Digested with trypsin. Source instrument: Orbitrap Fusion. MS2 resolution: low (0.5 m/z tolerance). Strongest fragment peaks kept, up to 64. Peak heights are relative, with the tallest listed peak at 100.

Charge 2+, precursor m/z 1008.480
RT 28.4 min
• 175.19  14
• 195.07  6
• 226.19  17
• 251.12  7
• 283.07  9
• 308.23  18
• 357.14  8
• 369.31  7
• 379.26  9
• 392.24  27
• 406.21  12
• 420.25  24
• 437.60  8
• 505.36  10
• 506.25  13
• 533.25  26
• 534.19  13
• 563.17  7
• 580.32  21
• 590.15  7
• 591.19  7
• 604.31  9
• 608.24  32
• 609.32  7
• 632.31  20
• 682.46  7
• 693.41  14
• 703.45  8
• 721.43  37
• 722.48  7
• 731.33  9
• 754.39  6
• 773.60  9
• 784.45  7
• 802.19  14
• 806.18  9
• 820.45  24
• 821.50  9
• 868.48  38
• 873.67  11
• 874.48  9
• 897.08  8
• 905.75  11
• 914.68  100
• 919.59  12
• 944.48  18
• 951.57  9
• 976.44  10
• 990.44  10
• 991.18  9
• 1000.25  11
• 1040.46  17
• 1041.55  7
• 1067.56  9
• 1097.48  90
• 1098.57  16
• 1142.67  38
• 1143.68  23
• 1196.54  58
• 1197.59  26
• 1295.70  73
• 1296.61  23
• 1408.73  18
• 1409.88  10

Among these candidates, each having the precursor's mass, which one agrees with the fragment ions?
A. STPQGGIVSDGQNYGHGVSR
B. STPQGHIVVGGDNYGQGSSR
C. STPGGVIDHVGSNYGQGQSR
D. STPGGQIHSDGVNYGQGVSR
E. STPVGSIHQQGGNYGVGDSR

B, i.e. STPQGHIVVGGDNYGQGSSR. Matched b and y ions by option: 4 for A, 20 for B, 4 for C, 2 for D and 6 for E.

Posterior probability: 99%
Explained peaks: y18(2+) at 914.68 | y11 at 1097.48 | y13 at 1295.70 | y12 at 1196.54 | y8 at 868.48 | b7 at 721.43 | b6 at 608.24 | y12+i at 1197.59 | b8 at 820.45 | y13+i at 1296.61 | a6 at 580.32 | y14 at 1408.73 | y10 at 1040.46 | y11+i at 1098.57 | y16(2+) at 802.19 | a7 at 693.41 | y1 at 175.19 | b9 at 919.59 | y4 at 406.21 | b10 at 976.44 | y14+i at 1409.88 | b8+i at 821.50 | y15(2+) at 773.60 | b7-H2O at 703.45 | y10+i at 1041.55 | b6+i at 609.32 | b7+i at 722.48 | y7 at 754.39